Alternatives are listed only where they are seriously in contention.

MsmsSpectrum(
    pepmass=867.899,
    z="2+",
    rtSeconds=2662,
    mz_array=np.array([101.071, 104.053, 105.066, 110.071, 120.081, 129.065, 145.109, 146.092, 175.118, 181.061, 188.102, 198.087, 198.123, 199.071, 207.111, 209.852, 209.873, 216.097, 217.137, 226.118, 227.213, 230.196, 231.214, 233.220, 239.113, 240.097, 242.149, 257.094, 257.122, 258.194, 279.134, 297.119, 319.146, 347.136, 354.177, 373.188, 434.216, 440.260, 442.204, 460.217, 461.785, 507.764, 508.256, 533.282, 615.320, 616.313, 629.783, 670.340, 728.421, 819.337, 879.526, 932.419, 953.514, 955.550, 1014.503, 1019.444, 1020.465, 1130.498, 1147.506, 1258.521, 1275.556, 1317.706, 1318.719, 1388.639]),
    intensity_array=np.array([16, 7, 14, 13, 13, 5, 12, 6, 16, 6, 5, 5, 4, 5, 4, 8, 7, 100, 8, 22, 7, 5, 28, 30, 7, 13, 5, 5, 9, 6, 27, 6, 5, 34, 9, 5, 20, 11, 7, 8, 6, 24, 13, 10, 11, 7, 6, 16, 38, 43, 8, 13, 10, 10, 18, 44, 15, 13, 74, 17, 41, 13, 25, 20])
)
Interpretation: SQMLQQSIC(mmts)HVMQR (almost certain, 99%)
Modified residues: methylthio (MMTS) blocking on C9
Elemental formula: C69H119N23O21S4
Share of listed intensity explained: 55%
Bonds covered: 11 of 13
Precursor neutral mass: 1733.783 Da
Stretches of unproven order: S1-Q2, M12-Q13
Ions assigned:
216.097 → b2
1147.506 → y9
1019.444 → y8
819.337 → y6
1275.556 → y10
347.136 → b3
434.216 → y3
1388.639 → y11
1258.521 → y10-NH3
670.340 → y5
175.118 → y1
101.071 → imm(Q)
932.419 → y7
1130.498 → y9-NH3
110.071 → imm(H)
533.282 → y4
257.122 → internal-QQ
460.217 → b4
442.204 → b4-H2O
104.053 → imm(M)
629.783 → y10-NH3++
373.188 → internal-QML
319.146 → a3
188.102 → a2
198.087 → b2-H2O
199.071 → b2-NH3
242.149 → internal-LQ

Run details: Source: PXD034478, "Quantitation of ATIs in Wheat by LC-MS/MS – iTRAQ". The study's record names Triticum aestivum and Triticum turgidum subsp. durum. Amylase/trypsin inhibitors (ATIs) were silenced in common wheat (Bobwhite, by RNAi) and durum wheat (Svevo, by CRISPR-Cas9 editing), and controls and silenced lines were compared by several LC-MS/MS quantitation approaches. In this iTRAQ dataset each durum or common wheat repetition combined the control cultivar (two channels) and one silenced line (two channels) in a 4-plex, fractionated into 12 high-pH fractions. The protease here was trypsin. MS instrument: Q Exactive HF.